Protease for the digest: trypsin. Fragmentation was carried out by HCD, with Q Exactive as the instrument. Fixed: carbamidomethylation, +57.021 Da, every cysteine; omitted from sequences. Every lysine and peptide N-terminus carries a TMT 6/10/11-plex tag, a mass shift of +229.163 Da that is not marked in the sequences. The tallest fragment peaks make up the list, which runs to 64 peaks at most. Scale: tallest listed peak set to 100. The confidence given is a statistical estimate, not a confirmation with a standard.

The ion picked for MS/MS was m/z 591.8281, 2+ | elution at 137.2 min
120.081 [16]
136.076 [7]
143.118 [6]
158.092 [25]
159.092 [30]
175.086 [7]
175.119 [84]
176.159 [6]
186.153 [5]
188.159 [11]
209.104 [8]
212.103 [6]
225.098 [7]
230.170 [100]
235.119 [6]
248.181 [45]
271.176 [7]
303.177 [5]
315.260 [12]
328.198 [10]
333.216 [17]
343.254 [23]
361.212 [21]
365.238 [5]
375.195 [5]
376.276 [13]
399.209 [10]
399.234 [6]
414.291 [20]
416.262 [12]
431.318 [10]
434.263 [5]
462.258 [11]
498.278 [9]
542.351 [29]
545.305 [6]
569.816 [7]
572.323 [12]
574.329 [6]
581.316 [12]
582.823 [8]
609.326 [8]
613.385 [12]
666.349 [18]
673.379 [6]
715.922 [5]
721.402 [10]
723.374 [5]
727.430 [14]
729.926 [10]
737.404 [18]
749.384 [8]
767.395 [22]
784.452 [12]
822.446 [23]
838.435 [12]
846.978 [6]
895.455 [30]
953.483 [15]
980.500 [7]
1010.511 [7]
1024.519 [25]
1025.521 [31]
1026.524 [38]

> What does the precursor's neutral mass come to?
In daltons, 1181.642, from (m/z − 1.00728) × 2.

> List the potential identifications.
1. MTFGTAGLR (confidence 0.99)

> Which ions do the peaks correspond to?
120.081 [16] [F immonium]
136.076 [7] [unassigned]
143.118 [6] [unassigned]
158.092 [25] [y1-NH3]
159.092 [30] [unassigned]
175.086 [7] [unassigned]
175.119 [84] [y1]
176.159 [6] [unassigned]
186.153 [5] [unassigned]
188.159 [11] [unassigned]
209.104 [8] [unassigned]
212.103 [6] [unassigned]
225.098 [7] [unassigned]
230.170 [100] [tag ion]
235.119 [6] [unassigned]
248.181 [45] [unassigned]
271.176 [7] [y2-NH3]
303.177 [5] [unassigned]
315.260 [12] [unassigned]
328.198 [10] [y3-NH3]
333.216 [17] [a1]
343.254 [23] [unassigned]
361.212 [21] [b1]
365.238 [5] [unassigned]
375.195 [5] [unassigned]
376.276 [13] [unassigned]
399.209 [10] [unassigned]
399.234 [6] [y4-NH3]
414.291 [20] [unassigned]
416.262 [12] [y4]
431.318 [10] [unassigned]
434.263 [5] [a2]
462.258 [11] [b2]
498.278 [9] [unassigned]
542.351 [29] [unassigned]
545.305 [6] [unassigned]
569.816 [7] [unassigned]
572.323 [12] [unassigned]
574.329 [6] [y6]
581.316 [12] [unassigned]
582.823 [8] [prec-H2O^2]
609.326 [8] [b3]
613.385 [12] [unassigned]
666.349 [18] [b4]
673.379 [6] [unassigned]
715.922 [5] [unassigned]
721.402 [10] [y7]
723.374 [5] [unassigned]
727.430 [14] [unassigned]
729.926 [10] [unassigned]
737.404 [18] [unassigned]
749.384 [8] [b5-H2O]
767.395 [22] [b5]
784.452 [12] [unassigned]
822.446 [23] [y8]
838.435 [12] [b6]
846.978 [6] [unassigned]
895.455 [30] [b7]
953.483 [15] [unassigned]
980.500 [7] [unassigned]
1010.511 [7] [unassigned]
1024.519 [25] [unassigned]
1025.521 [31] [unassigned]
1026.524 [38] [unassigned]

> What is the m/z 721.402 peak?
At m/z 721.402 the ion is y7, which denotes the last 7 residues (FGTAGLR), charge 1+.

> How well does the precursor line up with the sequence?
The calculated m/z is 591.8288, so the error is -1.1 ppm.

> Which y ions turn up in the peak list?
y1, y4, y6, y7 and y8.